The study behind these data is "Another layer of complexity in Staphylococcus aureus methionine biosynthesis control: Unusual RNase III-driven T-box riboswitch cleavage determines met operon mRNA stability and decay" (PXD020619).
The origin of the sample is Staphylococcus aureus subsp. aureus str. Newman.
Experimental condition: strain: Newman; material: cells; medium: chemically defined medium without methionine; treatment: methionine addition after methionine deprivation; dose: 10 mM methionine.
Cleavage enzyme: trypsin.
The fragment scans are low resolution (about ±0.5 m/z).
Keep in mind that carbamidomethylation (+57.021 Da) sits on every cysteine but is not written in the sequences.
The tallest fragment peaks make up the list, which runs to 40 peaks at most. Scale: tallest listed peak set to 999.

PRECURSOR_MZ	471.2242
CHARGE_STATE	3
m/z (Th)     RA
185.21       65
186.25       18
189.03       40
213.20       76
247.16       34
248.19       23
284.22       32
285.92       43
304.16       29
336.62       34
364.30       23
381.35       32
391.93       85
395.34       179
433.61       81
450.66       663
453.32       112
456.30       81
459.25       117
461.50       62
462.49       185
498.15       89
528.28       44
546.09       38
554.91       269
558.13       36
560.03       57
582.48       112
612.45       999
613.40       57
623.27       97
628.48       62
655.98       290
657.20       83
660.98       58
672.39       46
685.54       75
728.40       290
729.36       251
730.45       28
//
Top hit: TSDIEGHPEFSGK(+8)
Assignment confidence: very high, 99%
Mods: a heavy SILAC label on K13 | Molecular formula: C54[13C]6H90N14[15N]2O23 | Share of listed intensity explained: 38% | Cleavages seen: 6 of 12 | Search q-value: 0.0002 | Protein's organism: Staphylococcus aureus | Observed mass: 1410.651 Da
Marked peaks: {"b2": 189.03, "b3": 304.16, "y6++": 336.62, "y8++": 433.61, "y9++": 498.15, "b5-H2O": 528.28, "y10++": 554.91, "y11++": 612.45, "y12++": 655.98, "y6": 672.39}